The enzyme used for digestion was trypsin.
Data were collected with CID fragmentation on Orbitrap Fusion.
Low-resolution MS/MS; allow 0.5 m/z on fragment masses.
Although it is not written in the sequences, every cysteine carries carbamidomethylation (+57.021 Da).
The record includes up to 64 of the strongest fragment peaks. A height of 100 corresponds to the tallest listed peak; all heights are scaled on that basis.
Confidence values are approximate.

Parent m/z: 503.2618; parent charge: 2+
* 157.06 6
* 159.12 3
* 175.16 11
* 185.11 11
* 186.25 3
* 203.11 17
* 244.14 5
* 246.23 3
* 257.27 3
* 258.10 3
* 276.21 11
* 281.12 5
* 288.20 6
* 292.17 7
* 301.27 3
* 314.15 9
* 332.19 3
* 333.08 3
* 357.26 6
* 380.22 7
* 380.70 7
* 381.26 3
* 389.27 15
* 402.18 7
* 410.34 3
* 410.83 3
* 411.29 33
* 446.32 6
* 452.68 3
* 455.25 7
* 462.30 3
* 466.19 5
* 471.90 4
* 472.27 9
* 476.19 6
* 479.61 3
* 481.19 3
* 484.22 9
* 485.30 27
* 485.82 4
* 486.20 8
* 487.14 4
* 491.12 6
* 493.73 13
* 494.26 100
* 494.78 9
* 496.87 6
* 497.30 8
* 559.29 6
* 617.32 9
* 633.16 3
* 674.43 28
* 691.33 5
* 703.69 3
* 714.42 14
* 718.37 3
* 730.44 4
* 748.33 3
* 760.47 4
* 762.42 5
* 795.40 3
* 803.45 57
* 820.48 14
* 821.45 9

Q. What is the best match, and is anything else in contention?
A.
1. TTEGLDITR - high

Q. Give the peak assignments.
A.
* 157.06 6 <unknown>
* 159.12 3 <unknown>
* 175.16 11 <y1 or a2>
* 185.11 11 <b2-H2O>
* 186.25 3 <unknown>
* 203.11 17 <b2>
* 244.14 5 <unknown>
* 246.23 3 <unknown>
* 257.27 3 <unknown>
* 258.10 3 <unknown>
* 276.21 11 <y2>
* 281.12 5 <unknown>
* 288.20 6 <unknown>
* 292.17 7 <unknown>
* 301.27 3 <unknown>
* 314.15 9 <b3-H2O>
* 332.19 3 <b3>
* 333.08 3 <unknown>
* 357.26 6 <unknown>
* 380.22 7 <unknown>
* 380.70 7 <unknown>
* 381.26 3 <unknown>
* 389.27 15 <y3>
* 402.18 7 <unknown>
* 410.34 3 <unknown>
* 410.83 3 <unknown>
* 411.29 33 <unknown>
* 446.32 6 <unknown>
* 452.68 3 <unknown>
* 455.25 7 <unknown>
* 462.30 3 <unknown>
* 466.19 5 <unknown>
* 471.90 4 <unknown>
* 472.27 9 <unknown>
* 476.19 6 <unknown>
* 479.61 3 <unknown>
* 481.19 3 <unknown>
* 484.22 9 <b5-H2O>
* 485.30 27 <unknown>
* 485.82 4 <unknown>
* 486.20 8 <unknown>
* 487.14 4 <unknown>
* 491.12 6 <unknown>
* 493.73 13 <unknown>
* 494.26 100 <precursor-H2O 2+>
* 494.78 9 <unknown>
* 496.87 6 <unknown>
* 497.30 8 <unknown>
* 559.29 6 <unknown>
* 617.32 9 <b6 or y5>
* 633.16 3 <unknown>
* 674.43 28 <y6>
* 691.33 5 <unknown>
* 703.69 3 <unknown>
* 714.42 14 <unknown>
* 718.37 3 <unknown>
* 730.44 4 <b7>
* 748.33 3 <unknown>
* 760.47 4 <unknown>
* 762.42 5 <unknown>
* 795.40 3 <unknown>
* 803.45 57 <y7>
* 820.48 14 <unknown>
* 821.45 9 <unknown>

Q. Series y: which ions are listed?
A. y2, y3, y6 and y7.

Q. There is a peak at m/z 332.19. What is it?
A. It is b3 at m/z 332.19: the first 3 residues (TTE), charge 1+.